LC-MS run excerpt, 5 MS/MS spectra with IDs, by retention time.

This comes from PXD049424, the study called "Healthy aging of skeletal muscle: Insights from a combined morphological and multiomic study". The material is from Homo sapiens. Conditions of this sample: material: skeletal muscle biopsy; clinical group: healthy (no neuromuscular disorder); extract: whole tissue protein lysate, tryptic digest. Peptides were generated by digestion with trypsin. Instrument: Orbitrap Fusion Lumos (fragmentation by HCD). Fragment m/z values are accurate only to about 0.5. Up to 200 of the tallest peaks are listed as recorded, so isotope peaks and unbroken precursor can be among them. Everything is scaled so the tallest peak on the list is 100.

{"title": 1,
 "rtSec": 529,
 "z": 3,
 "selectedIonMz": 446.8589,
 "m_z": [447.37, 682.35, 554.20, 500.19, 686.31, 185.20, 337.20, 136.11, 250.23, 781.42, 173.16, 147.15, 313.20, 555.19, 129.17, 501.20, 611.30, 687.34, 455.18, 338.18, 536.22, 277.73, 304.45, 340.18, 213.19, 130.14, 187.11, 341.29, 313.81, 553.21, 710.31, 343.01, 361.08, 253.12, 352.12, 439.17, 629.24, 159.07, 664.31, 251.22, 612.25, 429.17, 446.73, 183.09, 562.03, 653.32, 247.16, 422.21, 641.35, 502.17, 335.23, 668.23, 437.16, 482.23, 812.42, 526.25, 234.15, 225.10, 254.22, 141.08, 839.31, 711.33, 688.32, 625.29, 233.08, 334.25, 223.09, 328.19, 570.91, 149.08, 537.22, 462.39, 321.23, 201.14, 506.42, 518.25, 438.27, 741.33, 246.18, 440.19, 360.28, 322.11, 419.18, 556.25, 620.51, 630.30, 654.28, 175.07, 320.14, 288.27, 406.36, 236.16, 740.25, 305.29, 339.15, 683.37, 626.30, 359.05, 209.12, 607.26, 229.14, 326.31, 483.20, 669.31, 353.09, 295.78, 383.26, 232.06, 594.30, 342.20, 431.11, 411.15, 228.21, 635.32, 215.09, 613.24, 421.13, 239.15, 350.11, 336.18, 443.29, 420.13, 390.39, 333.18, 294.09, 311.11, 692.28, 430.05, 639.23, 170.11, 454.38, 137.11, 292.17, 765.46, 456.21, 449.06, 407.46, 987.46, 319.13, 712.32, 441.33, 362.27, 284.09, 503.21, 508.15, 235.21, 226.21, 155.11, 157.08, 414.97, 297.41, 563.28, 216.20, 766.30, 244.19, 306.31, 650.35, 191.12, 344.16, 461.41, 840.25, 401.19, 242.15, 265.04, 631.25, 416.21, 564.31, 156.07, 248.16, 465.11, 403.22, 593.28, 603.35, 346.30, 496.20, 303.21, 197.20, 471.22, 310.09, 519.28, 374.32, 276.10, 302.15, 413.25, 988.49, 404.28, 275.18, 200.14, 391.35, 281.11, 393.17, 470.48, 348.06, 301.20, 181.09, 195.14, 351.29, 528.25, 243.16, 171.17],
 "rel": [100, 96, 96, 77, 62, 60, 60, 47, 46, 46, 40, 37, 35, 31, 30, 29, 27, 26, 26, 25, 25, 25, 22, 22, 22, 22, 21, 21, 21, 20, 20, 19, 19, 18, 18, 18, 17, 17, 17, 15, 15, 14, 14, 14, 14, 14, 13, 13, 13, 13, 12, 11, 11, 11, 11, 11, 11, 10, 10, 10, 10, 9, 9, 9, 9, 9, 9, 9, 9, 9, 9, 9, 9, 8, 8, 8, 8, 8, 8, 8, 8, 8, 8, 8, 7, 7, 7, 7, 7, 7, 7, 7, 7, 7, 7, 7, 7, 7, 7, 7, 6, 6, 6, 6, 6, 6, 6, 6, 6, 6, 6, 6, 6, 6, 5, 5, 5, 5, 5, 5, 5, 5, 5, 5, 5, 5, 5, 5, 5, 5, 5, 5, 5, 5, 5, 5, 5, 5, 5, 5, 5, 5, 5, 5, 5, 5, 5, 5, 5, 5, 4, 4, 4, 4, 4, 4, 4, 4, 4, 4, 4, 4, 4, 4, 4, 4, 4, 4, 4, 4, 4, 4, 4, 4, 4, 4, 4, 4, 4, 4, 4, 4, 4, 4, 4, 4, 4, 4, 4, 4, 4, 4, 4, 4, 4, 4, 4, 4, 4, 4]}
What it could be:
1) VDHSDVGEYSCK | 90%
Explained peaks: {"129.17": "y1-H2O+", "136.11": "Imm-Y", "147.15": "y1+", "187.11": "a2+", "215.09": "b2+", "233.08": "y2-NH3+", "250.23": "y2+", "277.73": "b5++", "337.20": "y3+", "352.12": "b3+", "353.09": "b3+ iso1", "439.17": "b4+", "482.23": "y4-H2O+", "500.19": "y4+", "501.20": "y4+ iso1", "526.25": "a5+", "536.22": "b5-H2O+ or b10-H2O++", "554.20": "b5+", "555.19": "b5+ iso1", "611.30": "y5-H2O+ or y11-H2O++", "629.24": "y5+", "630.30": "y5+ iso1", "653.32": "b6+", "654.28": "b6+ iso1", "686.31": "y6+", "687.34": "y6+ iso1", "710.31": "b7+", "711.33": "b7+ iso1", "839.31": "b8+", "840.25": "b8+ iso1", "987.46": "y9+", "988.49": "y9+ iso1"}

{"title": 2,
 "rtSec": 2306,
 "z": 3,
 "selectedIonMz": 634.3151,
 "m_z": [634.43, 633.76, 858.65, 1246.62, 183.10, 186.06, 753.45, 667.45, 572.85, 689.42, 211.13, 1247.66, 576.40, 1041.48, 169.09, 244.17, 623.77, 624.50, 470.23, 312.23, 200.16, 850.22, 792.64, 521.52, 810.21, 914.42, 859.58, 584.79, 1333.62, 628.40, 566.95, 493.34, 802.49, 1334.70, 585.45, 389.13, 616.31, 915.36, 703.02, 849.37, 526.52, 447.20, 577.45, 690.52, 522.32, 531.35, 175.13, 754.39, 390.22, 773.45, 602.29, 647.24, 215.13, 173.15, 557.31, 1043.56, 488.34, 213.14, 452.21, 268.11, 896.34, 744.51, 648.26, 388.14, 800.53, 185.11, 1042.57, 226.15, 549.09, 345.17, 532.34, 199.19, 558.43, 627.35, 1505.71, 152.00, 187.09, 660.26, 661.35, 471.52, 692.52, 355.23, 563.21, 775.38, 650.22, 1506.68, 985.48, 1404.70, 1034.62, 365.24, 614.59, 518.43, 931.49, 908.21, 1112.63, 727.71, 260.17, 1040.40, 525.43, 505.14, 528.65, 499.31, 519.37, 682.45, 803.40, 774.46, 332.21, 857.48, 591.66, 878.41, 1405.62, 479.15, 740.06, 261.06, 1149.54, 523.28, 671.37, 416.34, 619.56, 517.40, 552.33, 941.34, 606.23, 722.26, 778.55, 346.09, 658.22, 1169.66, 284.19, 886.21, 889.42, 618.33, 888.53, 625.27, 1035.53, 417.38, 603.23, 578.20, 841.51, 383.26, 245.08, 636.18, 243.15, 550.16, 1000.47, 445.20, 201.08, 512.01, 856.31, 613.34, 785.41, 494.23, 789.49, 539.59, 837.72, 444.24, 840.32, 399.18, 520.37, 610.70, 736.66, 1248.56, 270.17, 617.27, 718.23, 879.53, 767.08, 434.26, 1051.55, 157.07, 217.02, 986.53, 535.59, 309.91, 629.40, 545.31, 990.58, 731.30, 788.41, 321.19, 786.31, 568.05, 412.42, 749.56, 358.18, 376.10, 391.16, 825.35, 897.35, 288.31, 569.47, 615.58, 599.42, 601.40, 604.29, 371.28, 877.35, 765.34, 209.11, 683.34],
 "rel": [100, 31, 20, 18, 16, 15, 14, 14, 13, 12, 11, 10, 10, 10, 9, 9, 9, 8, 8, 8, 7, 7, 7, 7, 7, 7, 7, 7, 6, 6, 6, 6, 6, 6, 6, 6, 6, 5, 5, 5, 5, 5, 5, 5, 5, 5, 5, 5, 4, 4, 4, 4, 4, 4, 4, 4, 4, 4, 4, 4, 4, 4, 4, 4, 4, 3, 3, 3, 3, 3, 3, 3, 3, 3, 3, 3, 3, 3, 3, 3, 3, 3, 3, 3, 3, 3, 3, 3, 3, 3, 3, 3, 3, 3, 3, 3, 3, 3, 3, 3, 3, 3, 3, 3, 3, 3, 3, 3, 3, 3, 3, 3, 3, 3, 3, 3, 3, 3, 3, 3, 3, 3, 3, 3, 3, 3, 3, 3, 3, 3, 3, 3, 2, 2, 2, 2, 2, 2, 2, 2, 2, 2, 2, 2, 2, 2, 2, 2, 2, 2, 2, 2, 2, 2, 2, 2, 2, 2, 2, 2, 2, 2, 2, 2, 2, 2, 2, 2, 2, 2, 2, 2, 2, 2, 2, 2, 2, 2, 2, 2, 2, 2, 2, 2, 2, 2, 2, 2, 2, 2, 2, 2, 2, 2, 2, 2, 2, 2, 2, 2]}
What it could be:
1) GQPLTASPDCEIIEDGKK | 90%
Explained peaks: {"186.06": "b2+", "332.21": "y3+", "434.26": "b9++", "447.20": "y4+", "572.85": "y16+++", "576.40": "y5+", "577.45": "y5+ iso1", "623.77": "y11++", "628.40": "precursor-H2O+++", "667.45": "y12++", "689.42": "y6+", "690.52": "y6+ iso1", "703.02": "y13++", "753.45": "y14++", "802.49": "y7+", "803.40": "y7+ iso1", "810.21": "y15++", "858.65": "y16++", "931.49": "y8+", "1034.62": "y9+", "1035.53": "y9+ iso1", "1149.54": "y10+", "1246.62": "y11+", "1247.66": "y11+ iso1", "1333.62": "y12+", "1334.70": "y12+ iso1", "1404.70": "y13+", "1405.62": "y13+ iso1", "1505.71": "y14+", "1506.68": "y14+ iso1"}

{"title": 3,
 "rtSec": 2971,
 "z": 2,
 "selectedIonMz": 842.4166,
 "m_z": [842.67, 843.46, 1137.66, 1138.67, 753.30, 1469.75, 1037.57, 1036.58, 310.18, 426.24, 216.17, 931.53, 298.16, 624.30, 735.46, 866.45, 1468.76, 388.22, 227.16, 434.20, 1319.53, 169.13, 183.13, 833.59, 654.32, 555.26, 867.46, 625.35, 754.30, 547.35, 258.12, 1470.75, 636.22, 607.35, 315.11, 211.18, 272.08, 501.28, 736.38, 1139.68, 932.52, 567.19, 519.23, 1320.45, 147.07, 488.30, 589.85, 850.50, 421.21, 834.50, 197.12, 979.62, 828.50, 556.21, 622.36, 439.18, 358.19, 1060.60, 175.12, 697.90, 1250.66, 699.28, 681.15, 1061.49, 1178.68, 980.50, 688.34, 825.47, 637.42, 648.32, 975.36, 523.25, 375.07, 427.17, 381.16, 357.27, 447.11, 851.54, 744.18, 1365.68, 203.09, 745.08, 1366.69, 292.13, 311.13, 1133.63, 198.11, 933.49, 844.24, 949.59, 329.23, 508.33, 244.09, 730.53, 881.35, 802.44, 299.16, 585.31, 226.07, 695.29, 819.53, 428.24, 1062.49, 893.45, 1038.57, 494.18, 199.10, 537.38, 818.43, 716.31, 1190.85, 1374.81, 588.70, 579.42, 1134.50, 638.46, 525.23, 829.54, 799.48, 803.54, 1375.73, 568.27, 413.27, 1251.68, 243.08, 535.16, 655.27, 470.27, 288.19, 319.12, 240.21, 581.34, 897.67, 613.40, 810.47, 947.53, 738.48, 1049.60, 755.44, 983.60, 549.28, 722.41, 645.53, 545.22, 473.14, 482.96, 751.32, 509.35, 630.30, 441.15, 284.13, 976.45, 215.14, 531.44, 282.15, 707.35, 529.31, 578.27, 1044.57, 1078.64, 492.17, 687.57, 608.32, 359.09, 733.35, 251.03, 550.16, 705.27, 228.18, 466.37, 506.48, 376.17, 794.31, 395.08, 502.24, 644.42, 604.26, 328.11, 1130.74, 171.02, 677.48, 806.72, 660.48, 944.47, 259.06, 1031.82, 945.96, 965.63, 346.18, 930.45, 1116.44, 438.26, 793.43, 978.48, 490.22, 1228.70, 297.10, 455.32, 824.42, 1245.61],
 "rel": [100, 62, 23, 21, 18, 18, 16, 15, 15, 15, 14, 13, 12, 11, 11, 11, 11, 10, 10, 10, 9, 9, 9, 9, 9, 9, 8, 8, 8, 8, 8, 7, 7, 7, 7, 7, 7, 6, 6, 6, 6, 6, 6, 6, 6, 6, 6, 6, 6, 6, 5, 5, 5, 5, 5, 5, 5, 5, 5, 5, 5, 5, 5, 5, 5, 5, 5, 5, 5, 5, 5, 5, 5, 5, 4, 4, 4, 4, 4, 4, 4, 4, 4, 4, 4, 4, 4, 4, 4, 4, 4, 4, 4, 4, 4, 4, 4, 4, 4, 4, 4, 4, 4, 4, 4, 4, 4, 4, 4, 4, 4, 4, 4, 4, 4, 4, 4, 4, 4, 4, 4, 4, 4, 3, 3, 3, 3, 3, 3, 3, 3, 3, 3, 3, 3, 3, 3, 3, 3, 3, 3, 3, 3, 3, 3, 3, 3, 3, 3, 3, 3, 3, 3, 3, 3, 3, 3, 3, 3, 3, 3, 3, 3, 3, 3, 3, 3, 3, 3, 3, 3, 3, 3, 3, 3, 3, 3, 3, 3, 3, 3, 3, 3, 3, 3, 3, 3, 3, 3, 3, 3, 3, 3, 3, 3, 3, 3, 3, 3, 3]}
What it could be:
1) SKCDITGLLEGQEYK | 90%
Explained peaks: {"147.07": "y1+", "216.17": "b2+", "310.18": "y2+", "319.12": "b3+", "421.21": "y3-H2O+", "434.20": "b4+", "439.18": "y3+", "529.31": "b5-H2O+", "547.35": "b5+", "549.28": "y4-H2O+", "607.35": "y5-NH3+", "608.32": "y5-NH3+ iso1", "624.30": "y5+", "630.30": "b6-H2O+", "648.32": "b6+", "688.34": "b7-NH3+", "705.27": "b7+", "753.30": "y6+", "754.30": "y6+ iso1", "818.43": "b8+", "833.59": "precursor-H2O++", "866.45": "y7+", "931.53": "b9+", "932.52": "b9+ iso1", "979.62": "y8+", "1036.58": "y9+", "1060.60": "b10+", "1137.66": "y10+", "1138.67": "y10+ iso1", "1245.61": "b12+", "1250.66": "y11+", "1251.68": "y11+ iso1", "1365.68": "y12+", "1366.69": "y12+ iso1", "1468.76": "y13+"}

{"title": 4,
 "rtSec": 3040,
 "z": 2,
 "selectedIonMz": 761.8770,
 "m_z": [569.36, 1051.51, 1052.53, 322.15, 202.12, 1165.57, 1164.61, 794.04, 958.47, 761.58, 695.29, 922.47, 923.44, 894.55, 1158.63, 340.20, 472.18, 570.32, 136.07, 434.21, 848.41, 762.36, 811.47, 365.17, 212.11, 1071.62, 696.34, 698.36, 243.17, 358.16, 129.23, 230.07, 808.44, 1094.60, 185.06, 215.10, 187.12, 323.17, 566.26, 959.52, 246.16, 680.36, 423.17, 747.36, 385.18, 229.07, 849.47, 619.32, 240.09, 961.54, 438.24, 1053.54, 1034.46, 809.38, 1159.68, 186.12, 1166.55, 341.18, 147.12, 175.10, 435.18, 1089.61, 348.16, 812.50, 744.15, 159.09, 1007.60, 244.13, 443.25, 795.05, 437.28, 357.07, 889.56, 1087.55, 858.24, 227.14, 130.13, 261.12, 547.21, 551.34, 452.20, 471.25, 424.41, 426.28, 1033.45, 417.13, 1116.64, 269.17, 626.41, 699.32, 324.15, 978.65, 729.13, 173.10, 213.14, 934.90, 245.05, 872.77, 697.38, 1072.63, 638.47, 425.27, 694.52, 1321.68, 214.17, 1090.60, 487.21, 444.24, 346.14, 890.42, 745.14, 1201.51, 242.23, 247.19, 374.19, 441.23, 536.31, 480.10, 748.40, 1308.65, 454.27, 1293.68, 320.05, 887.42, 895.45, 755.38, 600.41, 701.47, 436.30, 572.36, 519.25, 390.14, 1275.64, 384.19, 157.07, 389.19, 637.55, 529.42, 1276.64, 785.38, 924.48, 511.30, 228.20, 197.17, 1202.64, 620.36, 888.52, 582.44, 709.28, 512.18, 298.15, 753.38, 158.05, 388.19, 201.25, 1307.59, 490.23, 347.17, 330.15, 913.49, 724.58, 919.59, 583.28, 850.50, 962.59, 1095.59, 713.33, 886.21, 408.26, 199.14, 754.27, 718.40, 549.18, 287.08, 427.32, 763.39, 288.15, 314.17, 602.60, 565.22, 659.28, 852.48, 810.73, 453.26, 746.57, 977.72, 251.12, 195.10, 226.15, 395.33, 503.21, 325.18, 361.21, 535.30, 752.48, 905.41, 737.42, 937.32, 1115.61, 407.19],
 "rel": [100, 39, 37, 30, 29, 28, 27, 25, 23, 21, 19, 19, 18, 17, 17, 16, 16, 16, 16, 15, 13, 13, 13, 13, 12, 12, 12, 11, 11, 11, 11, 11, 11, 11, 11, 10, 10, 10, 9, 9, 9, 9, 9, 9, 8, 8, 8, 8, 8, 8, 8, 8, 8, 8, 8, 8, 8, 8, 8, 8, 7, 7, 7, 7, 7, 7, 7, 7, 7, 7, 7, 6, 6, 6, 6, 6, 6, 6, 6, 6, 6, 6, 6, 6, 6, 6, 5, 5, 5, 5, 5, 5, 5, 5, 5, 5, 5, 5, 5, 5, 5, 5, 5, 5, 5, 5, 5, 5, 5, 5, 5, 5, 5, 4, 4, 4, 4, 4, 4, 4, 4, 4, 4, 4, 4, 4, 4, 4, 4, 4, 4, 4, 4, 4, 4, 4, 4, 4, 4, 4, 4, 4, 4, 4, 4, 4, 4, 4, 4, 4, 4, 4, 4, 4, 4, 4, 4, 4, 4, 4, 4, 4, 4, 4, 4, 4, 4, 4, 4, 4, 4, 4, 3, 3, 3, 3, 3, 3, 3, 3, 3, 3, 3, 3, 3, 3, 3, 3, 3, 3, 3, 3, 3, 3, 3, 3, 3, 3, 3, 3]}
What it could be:
1) SNYSIM[Oxidation]LEPPEVK | 99%
Explained peaks: {"136.07": "Imm-Y", "147.12": "y1+", "185.06": "b2-NH3+", "202.12": "b2+", "246.16": "y2+", "348.16": "b3-NH3+", "358.16": "y3-NH3+", "365.17": "b3+", "434.21": "b4-H2O+", "452.20": "b4+", "454.27": "y4-H2O+", "472.18": "y4+", "551.34": "y5-H2O+", "565.22": "b5+", "569.36": "y5+", "570.32": "y5+ iso1", "680.36": "y6-H2O+", "695.29": "b6-NH3+", "698.36": "y6+", "699.32": "y6+ iso1", "808.44": "b7-NH3+", "811.47": "y7+", "812.50": "y7+ iso1", "958.47": "y8+", "959.52": "y8+ iso1", "1033.45": "b9-H2O+", "1034.46": "b9-NH3+", "1051.51": "b9+", "1071.62": "y9+", "1072.63": "y9+ iso1", "1158.63": "y10+", "1159.68": "y10+ iso1", "1321.68": "y11+"}

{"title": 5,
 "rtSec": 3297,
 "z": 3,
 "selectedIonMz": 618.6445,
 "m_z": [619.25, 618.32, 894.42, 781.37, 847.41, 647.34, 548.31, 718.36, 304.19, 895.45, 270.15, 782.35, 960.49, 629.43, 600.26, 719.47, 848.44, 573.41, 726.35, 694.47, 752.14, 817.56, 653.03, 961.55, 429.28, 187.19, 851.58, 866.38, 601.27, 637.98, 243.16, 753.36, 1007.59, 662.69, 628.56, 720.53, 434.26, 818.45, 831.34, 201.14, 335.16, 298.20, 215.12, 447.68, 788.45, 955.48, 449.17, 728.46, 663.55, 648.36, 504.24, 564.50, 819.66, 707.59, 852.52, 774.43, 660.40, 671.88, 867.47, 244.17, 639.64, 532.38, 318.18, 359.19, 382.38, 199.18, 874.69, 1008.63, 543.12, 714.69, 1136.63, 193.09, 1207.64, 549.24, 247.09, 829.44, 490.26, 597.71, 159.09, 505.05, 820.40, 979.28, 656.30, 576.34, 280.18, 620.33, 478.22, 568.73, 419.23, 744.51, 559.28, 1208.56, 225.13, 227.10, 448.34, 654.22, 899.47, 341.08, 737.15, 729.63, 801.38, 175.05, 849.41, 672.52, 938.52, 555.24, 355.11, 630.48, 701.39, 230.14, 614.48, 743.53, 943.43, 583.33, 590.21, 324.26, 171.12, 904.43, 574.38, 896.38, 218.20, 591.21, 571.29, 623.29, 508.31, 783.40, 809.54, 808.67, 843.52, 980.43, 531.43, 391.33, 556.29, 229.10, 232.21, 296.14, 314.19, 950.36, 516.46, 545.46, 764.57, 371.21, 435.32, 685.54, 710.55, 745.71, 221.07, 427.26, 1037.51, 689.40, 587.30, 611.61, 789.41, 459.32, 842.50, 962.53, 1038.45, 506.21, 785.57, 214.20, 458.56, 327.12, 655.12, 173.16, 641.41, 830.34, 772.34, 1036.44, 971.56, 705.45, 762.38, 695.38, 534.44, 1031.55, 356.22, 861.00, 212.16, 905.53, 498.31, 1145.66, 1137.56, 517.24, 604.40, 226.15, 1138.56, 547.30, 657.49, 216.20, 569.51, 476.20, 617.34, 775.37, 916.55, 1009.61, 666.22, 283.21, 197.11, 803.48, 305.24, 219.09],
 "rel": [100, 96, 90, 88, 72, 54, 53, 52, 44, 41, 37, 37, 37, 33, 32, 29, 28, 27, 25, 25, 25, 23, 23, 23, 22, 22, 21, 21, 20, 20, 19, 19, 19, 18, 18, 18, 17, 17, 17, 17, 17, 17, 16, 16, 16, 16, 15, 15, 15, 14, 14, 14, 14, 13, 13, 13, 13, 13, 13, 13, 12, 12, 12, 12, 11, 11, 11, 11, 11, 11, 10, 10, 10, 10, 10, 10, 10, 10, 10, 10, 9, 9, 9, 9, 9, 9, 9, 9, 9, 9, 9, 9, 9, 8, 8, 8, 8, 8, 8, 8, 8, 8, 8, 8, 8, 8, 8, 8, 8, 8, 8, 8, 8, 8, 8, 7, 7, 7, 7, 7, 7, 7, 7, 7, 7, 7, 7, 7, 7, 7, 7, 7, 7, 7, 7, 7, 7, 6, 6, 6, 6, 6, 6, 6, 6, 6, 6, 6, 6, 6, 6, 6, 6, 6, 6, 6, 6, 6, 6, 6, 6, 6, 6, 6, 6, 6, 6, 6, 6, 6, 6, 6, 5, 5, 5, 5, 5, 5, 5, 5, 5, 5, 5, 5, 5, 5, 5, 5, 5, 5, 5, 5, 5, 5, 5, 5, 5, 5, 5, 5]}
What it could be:
1) RSDTGTYIIEAVNVCGR | 90%
Explained peaks: {"175.05": "y1+", "215.12": "y2-NH3+", "227.10": "b2-NH3+", "232.21": "y2+", "318.18": "y3-NH3+", "335.16": "y3+", "359.19": "b3+", "434.26": "y4+", "435.32": "y4+ iso1", "447.68": "b8++", "504.24": "b9++", "548.31": "y5+", "549.24": "y5+ iso1", "600.26": "b6-H2O+", "647.34": "y6+", "648.36": "y6+ iso1", "701.39": "y7-NH3+", "718.36": "y7+", "719.47": "y7+ iso1", "781.37": "b7+", "782.35": "b7+ iso1", "847.41": "y8+", "848.44": "y8+ iso1", "894.42": "b8+", "895.45": "b8+ iso1", "960.49": "y9+", "961.55": "y9+ iso1", "1007.59": "b9+", "1008.63": "b9+ iso1", "1136.63": "b10+", "1137.56": "b10+ iso1", "1207.64": "b11+", "1208.56": "b11+ iso1"}